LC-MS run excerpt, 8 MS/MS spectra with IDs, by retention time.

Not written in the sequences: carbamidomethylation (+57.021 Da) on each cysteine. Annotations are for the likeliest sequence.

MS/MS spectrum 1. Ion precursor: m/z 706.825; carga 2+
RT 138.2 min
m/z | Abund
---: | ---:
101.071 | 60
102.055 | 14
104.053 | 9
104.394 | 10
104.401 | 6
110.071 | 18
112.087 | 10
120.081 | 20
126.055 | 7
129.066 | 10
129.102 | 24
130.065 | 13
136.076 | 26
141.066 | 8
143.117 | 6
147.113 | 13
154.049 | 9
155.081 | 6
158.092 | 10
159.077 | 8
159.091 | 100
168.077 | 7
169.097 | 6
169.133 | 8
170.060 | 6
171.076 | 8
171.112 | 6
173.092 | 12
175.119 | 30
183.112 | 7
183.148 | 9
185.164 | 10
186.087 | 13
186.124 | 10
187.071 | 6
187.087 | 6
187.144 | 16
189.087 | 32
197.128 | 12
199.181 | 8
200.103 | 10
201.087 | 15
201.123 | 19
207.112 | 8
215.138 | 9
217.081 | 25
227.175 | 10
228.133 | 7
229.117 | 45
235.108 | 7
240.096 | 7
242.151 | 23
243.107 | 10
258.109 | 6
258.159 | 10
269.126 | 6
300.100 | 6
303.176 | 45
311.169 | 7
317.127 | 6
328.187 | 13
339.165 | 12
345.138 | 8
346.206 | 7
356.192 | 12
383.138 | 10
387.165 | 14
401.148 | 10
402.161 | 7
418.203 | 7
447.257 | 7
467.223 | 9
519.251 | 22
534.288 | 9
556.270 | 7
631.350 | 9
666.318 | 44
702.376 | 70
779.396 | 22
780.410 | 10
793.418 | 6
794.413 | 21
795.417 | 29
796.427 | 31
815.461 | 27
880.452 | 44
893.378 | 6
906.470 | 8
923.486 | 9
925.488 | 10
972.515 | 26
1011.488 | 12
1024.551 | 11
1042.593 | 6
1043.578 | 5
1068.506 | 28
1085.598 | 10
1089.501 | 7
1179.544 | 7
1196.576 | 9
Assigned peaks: immonium Q 101.071 | y3 303.176 | y6 666.318 | y8 880.452 | a2 189.087 | y1 175.119 | y10 1068.506 | b2 217.081 | y5 519.251 | y7 779.396 | immonium F 120.081 | immonium E 102.055 | y9 1011.488 | y1-NH3 158.092 | immonium R-NH3 112.087 | immonium M 104.053 | y11 1196.576 | b3 345.138 | y4 418.203 | y11-NH3 1179.544 | b4 402.161 | int. QGM 317.127
Proposed peptide: SEQGMTLFTDAGR - firm, 99%
PTMs: none
Neutral mass: 1411.635 Da

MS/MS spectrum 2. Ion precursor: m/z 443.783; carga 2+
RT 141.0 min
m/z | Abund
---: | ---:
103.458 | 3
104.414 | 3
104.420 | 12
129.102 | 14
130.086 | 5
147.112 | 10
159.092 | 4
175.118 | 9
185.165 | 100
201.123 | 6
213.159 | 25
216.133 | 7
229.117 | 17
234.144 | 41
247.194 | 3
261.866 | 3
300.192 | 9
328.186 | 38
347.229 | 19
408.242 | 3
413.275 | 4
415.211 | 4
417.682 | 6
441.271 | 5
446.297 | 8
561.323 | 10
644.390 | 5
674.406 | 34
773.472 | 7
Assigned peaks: a2 185.165 | y2 234.144 | int. VLD 328.186 | y6 674.406 | b2 213.159 | y3 347.229 | int. LD 229.117 | y1-H2O 129.102 | y5 561.323 | y1 147.112 | int. VIS 300.192 | y4 446.297 | y2-H2O 216.133 | y7 773.472 | int. IS 201.123 | y1-NH3 130.086 | b4 441.271 | a4 413.275
Proposed peptide: LVLDVISK - firm, 99%
PTMs: none
Neutral mass: 885.551 Da

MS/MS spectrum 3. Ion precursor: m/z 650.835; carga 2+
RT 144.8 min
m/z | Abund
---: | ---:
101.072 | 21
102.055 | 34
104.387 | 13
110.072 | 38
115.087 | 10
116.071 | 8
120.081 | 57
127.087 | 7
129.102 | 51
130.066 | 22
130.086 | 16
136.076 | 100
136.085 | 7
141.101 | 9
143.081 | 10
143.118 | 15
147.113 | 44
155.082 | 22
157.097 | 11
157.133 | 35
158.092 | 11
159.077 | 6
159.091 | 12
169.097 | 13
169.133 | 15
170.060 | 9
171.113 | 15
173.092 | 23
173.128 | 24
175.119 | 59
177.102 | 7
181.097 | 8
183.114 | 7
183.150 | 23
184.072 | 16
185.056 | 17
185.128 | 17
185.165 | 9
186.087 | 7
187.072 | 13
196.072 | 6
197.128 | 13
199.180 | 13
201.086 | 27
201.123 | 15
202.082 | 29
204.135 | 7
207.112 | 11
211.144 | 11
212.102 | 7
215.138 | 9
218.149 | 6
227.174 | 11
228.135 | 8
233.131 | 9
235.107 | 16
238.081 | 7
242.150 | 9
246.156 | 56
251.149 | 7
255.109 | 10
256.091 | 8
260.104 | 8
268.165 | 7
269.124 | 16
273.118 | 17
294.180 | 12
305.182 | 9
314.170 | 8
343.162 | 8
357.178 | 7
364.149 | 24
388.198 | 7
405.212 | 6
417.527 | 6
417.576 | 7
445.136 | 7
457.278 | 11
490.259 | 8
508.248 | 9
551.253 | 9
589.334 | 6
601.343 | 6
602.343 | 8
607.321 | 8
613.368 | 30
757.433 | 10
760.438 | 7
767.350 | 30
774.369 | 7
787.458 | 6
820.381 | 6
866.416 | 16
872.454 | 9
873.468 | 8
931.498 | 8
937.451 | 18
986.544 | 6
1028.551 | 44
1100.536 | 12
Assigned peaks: y1 175.119 | immonium F 120.081 | y9 1028.551 | y5 613.368 | b8-H2O 767.350 | b2 202.082 | b3 273.118 | b2-NH3 185.056 | int. PGN 269.124 | b2-H2O 184.072 | y1-NH3 158.092 | b3-H2O 255.109 | y8 931.498 | b3-NH3 256.091 | y6 760.438
Proposed peptide: NSAPGNFPLIDR - firm, 99%
PTMs: none
Neutral mass: 1299.655 Da
Probable co-eluting peptide: AAVDAGYAPNDWQVGQTGK (3+), giving b2 143.081 | y1 147.113 | y2 204.135 | b3 242.150 | y3 305.182 | b4 357.178 | y5 490.259 | y6 589.334

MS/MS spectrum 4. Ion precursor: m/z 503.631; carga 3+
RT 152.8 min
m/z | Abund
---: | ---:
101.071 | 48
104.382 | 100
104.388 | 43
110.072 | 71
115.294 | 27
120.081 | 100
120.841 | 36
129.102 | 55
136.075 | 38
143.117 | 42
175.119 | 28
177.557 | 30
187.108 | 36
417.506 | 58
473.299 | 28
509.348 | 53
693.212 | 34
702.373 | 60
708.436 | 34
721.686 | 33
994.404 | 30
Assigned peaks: y6 702.373 | b5 509.348 | immonium Q 101.071 | b7 708.436 | y1 175.119
Proposed peptide: KGLPLQAVDVDVVR - good, 90%
PTMs: none
Neutral mass: 1507.871 Da

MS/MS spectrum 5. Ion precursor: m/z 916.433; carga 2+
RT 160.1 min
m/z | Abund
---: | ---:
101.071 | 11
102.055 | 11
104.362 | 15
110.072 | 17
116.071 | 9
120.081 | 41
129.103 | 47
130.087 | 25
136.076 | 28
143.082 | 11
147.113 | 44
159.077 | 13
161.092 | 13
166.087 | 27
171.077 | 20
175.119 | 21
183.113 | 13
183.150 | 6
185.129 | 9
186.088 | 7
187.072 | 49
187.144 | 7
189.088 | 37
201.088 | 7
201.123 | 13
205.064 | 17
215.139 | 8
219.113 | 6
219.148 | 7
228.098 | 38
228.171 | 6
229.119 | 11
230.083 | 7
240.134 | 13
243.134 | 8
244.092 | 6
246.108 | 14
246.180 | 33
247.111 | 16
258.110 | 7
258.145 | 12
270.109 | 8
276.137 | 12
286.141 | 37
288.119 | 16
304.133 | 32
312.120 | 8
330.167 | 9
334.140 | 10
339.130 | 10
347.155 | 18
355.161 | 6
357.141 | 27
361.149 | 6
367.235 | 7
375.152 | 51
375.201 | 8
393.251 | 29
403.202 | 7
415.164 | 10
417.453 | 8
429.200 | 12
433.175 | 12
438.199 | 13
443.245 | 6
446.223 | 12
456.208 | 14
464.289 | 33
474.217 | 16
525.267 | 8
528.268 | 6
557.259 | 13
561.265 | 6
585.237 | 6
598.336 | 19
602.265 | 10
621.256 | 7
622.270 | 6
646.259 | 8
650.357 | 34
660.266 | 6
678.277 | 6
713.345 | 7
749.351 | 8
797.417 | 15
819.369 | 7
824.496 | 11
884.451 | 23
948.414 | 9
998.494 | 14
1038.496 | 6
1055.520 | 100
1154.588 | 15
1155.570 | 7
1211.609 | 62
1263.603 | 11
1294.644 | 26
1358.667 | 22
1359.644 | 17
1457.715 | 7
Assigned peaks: y10 1055.520 | y12 1211.609 | b4 375.152 | int. GE 187.072 | y1-H2O 129.103 | y1 147.113 | immonium F 120.081 | b3-H2O 228.098 | int. GEV 286.141 | b2 189.088 | y6 650.357 | y2 246.180 | y4 464.289 | int. VM[Oxidation]G 304.133 | y3 393.251 | b4-H2O 357.141 | y13-CH4SO 1294.644 | y1-NH3 130.087 | y8 884.451 | b2-H2O 171.077 | a4 347.155 | int. M[Oxidation]G 205.064 | int. TGE 288.119 | int. VM[Oxidation] 247.111 | b5 474.217 | y7 797.417 | y11 1154.588 | b3 246.108 | b5-H2O 456.208 | y9 998.494 | int. EV-CO 201.123 | a2 161.092 | int. TG 159.077 | b6-CH4SO 557.259 | int. GEVM[Oxidation] 433.175 | a5 446.223 | immonium E 102.055 | int. EV 229.119 | int. FGE 334.140 | b10 948.414 | int. TGE-H2O 270.109 | int. EA 201.088 | int. VM[Oxidation]GV 403.202 | b6 621.256 | int. GEA 258.110 | b8-CH4SO 713.345 | y14 1457.715 | int. AF 219.113 | b7 678.277 | y10-NH3 1038.496 | y10²⁺ 528.268 | b7-H2O 660.266 | y2-H2O 228.171
Proposed peptide: STGEVM[Oxidation]GVGNSFGEAFVK - firm, 99%
PTMs: oxidation on M6
Neutral mass: 1830.851 Da

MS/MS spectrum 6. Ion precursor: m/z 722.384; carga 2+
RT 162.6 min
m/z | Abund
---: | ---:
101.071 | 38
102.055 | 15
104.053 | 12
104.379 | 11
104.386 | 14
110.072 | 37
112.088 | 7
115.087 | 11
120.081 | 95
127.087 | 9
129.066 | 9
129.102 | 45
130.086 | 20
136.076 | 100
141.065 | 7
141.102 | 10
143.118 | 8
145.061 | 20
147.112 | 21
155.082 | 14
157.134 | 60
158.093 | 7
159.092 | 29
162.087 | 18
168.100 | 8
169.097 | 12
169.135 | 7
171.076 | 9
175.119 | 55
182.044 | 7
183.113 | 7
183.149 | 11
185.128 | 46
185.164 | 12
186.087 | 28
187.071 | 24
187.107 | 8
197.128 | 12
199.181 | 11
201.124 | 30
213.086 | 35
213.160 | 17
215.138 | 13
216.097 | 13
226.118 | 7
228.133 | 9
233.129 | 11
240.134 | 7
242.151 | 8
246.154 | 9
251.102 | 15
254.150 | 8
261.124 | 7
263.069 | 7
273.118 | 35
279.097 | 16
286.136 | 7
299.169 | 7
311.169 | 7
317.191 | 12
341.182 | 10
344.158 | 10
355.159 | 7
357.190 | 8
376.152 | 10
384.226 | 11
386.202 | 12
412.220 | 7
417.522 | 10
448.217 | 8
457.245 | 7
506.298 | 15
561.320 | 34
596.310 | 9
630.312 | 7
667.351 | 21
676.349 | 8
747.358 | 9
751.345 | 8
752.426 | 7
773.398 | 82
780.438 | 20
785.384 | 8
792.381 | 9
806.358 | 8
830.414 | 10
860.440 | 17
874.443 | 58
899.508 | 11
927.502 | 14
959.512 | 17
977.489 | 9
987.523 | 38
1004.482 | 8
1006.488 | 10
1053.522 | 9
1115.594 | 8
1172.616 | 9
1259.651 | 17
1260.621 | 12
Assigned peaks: y7 773.398 | a2 157.134 | y8 874.443 | y1 175.119 | b2 185.128 | y9 987.523 | immonium Q 101.071 | int. SGQ 273.118 | y5 561.320 | y12 1259.651 | immonium M 104.053 | int. LSGQ 386.202 | y3 317.191 | y2 246.154 | y11 1172.616 | b3-H2O 254.150 | y10 1115.594 | y6 676.349 | int. GQL 299.169 | immonium R-NH3 112.088 | b4-H2O 311.169 | b5 457.245 | y1-NH3 158.093 | y12²⁺ 630.312
Proposed peptide: ALSGQLTPDMLAAR - firm, 99%
PTMs: none
Neutral mass: 1442.753 Da

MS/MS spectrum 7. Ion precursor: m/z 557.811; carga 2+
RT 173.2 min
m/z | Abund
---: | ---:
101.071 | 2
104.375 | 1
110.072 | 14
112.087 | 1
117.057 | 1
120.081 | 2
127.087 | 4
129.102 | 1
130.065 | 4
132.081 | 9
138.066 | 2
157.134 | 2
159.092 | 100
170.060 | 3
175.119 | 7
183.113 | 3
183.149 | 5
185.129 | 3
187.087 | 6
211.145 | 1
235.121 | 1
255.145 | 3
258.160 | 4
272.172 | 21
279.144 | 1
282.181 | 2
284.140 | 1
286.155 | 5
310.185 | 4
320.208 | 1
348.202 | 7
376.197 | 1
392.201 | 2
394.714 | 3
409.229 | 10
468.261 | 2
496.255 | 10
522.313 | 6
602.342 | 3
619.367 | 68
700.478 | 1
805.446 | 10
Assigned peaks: immonium W 159.092 | y5 619.367 | y2 272.172 | immonium H 110.072 | y3 409.229 | y6 805.446 | b4 496.255 | int. PLH 348.202 | y1 175.119 | y4 522.313 | int. PL-CO 183.149 | int. VW 286.155 | y5²⁺ 310.185 | int. VW-CO 258.160 | y5-NH3 602.342 | y6-NH3²⁺ 394.714 | a2 183.113 | y2-NH3 255.145 | a4 468.261 | a3 282.181 | y3-NH3 392.201 | immonium Q 101.071 | int. PL 211.145 | immonium R-NH3 112.087 | int. WP 284.140
Proposed peptide: [Gln->pyro-Glu]-QVVWPLHPR - firm, 99%
PTMs: cyclisation to pyroglutamate on the N-terminus
Neutral mass: 1113.607 Da

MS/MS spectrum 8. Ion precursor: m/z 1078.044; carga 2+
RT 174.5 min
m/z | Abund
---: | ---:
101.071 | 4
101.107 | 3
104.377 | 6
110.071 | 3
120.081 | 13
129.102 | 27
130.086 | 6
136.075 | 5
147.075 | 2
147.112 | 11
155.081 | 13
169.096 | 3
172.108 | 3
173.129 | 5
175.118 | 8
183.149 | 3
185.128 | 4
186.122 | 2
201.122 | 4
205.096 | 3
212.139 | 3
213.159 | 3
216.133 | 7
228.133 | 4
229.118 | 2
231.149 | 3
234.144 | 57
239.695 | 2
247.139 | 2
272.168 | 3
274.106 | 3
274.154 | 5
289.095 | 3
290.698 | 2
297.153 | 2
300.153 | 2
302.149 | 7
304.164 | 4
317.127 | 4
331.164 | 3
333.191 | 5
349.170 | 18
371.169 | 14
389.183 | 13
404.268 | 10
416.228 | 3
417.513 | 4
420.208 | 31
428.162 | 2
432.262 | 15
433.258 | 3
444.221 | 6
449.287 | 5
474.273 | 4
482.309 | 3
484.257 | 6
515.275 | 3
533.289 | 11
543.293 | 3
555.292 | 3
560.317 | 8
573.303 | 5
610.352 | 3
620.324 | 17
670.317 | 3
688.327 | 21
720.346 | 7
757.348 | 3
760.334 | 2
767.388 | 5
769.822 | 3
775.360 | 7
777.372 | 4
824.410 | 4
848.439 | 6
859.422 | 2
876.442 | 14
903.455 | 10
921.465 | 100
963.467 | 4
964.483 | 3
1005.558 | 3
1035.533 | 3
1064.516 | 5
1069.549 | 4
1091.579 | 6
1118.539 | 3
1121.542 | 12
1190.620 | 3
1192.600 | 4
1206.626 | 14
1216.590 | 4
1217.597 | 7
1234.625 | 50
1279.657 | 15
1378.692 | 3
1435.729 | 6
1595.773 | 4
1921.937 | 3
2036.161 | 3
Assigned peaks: y9 921.465 | y2 234.144 | b12 1234.625 | y4 420.208 | y1-H2O 129.102 | y3 349.170 | y6 620.324 | b4 432.262 | y13 1279.657 | b8 876.442 | a12 1206.626 | int. PGFS 389.183 | int. PG 155.081 | immonium F 120.081 | b11 1121.542 | y1 147.112 | y5 533.289 | y9-H2O 903.455 | a4 404.268 | b5 560.317 | b12-NH3 1217.597 | int. PGF 302.149 | y2-H2O 216.133 | b6 720.346 | y1-NH3 130.086 | y11 1091.579 | y15 1435.729 | a8 848.439 | b10 1064.516 | y7 767.388 | int. PGFSIA 573.303 | int. SI-CO 173.129 | b3 333.191 | y8 824.410 | b9 963.467 | b7 777.372 | int. SI 201.122 | int. GFV 304.164 | int. IA 185.128 | y16 1595.773 | immonium Q 101.071 | y12 1192.600 | b12-H2O 1216.590 | prec-NH3²⁺ 1069.549 | int. VQ 228.133 | int. CGV 317.127 | b19 1921.937 | a1 101.107 | int. GF 205.096 | y5-H2O 515.275 | b5-NH3 543.293 | int. QC 289.095 | b2-NH3 169.096 | y3-H2O 331.164 | b8-NH3 859.422 | int. IAD 300.153 | b7-NH3 760.334 | b2 186.122
Proposed peptide: KGFVQCGVSTGIPGFSIADSK - firm, 99%
PTMs: only the fixed ones
Neutral mass: 2154.073 Da

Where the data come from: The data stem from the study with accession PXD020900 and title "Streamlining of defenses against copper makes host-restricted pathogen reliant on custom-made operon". Biological source: Bordetella bronchiseptica. Sample details: material: cells; medium: Stainer-Scholte medium. The digesting enzyme was trypsin. The mass spectrometer used for acquisition was Q Exactive.